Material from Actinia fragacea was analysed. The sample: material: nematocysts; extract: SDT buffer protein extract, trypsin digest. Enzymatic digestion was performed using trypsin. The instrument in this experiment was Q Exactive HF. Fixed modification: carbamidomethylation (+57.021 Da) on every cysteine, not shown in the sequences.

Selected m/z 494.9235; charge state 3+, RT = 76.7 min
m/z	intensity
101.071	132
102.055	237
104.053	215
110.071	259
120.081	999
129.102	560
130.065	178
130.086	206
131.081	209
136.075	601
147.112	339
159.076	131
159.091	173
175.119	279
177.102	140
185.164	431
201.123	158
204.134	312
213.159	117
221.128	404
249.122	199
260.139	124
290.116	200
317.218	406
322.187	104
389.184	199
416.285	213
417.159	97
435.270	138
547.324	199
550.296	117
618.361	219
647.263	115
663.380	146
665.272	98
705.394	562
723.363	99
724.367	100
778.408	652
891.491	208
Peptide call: TFAAEEISAM[+15.9949]VLGK
Est. probability: 0.90
Alternatives: n/a
Elemental formula: C65H107N15O22S | Precursor error: +3.4 ppm | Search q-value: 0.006 | Precursor neutral mass: 1481.749 Da | Stretches of unproven order: T1-F2, A3-M10
Peaks accounted for:
101.071	132	none
102.055	237	Imm-E
104.053	215	Imm-M
110.071	259	none
120.081	999	Imm-F
129.102	560	y(1)-H2O
130.065	178	none
130.086	206	y(1)-NH3
131.081	209	none
136.075	601	none
147.112	339	y(1)
159.076	131	none
159.091	173	none
175.119	279	none
177.102	140	none
185.164	431	none
201.123	158	none
204.134	312	y(2)
213.159	117	none
221.128	404	a(2)
249.122	199	b(2)
260.139	124	none
290.116	200	none
317.218	406	y(3)
322.187	104	none
389.184	199	none
416.285	213	y(4)
417.159	97	none
435.270	138	none
547.324	199	none
550.296	117	none
618.361	219	none
647.263	115	none
663.380	146	none
665.272	98	none
705.394	562	none
723.363	99	none
724.367	100	none
778.408	652	none
891.491	208	none